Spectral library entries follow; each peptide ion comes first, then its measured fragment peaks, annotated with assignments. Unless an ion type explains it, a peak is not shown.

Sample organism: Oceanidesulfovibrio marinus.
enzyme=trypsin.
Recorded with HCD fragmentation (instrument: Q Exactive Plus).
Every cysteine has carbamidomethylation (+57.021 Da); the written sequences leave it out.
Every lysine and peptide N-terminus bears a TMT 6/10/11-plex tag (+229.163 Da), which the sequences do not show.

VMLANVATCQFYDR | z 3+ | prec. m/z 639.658
(120.081 66) = imm(F)
(136.076 20) = imm(Y)
(175.119 51) = y1
(230.170 47) = intact tag
(329.238 11) = b1
(453.208 15) = y3
(460.279 21) = b2
(573.364 40) = b3
(600.278 23) = y4
(644.400 39) = b4
(728.336 15) = y5
(758.442 100) = b5
(857.512 12) = b6
(888.366 21) = y6
(989.415 37) = y7
(1060.451 25) = y8
Assignment confidence: confident

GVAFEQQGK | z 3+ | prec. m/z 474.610
(101.071 12) = imm(Q)
(102.055 19) = imm(E)
(120.081 36) = imm(F)
(230.170 34) = intact tag
(240.098 14) = internal EQ-18
(258.108 3) = internal EQ
(272.668 3) = y3-17^2
(277.118 4) = internal FE
(358.264 3) = a2
(376.275 100) = y1
(386.259 15) = b2
(429.301 3) = a3
(433.297 53) = y2
(457.297 46) = b3
(544.329 10) = y3-17
(561.355 18) = y3
(576.370 8) = a4
(604.365 35) = b4
(672.387 5) = y4-17
(705.411 4) = a5
(733.408 17) = b5
(861.466 3) = b6
Assignment confidence: confident

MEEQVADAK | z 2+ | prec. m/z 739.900
(230.170 51) = intact tag
(333.214 7) = a1
(361.209 19) = b1
(376.274 21) = y1
(447.311 100) = y2
(462.258 3) = a2
(490.252 18) = b2
(562.337 12) = y3
(591.299 4) = a3
(619.294 17) = b3
(633.375 21) = y4
(719.359 4) = a4
(730.894 13) = precursor-18^2
(747.352 19) = b4
(818.430 3) = a5
(846.420 17) = b5
(860.504 8) = y6
(917.457 10) = b6
(989.543 8) = y7
(1032.485 50) = b7
(1103.521 5) = b8
(1118.586 9) = y8
Assignment confidence: confident

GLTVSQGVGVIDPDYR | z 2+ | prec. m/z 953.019
(158.092 1) = y1-17
(175.119 8) = y1
(213.087 1) = internal DP
(230.170 7) = intact tag
(287.191 4) = b1
(321.155 3) = y2-17
(338.182 100) = y2
(372.281 3) = a2
(400.275 7) = b2
(473.329 2) = a3
(501.323 8) = b3
(533.235 3) = y4-17
(550.262 83) = y4
(572.396 2) = a4
(582.381 2) = b4-18
(600.392 10) = b4
(665.289 2) = y5
(687.424 5) = b5
(778.372 1) = y6
(797.472 1) = b6-18
(815.482 5) = b6
(872.505 4) = b7
(934.462 3) = y8
(943.573 2) = a8
(944.012 2) = precursor-18^2
(944.505 3) = precursor-17^2
(971.573 7) = b8
(1028.593 4) = b9
(1090.551 2) = y10
(1127.663 5) = b10
(1240.748 4) = b11
(1305.643 3) = y12
(1337.767 1) = b12-18
(1338.761 1) = b12-18 isotope
(1355.774 32) = b12
(1404.708 1) = y13
(1505.763 2) = y14
(1567.854 8) = b14
Assignment confidence: confident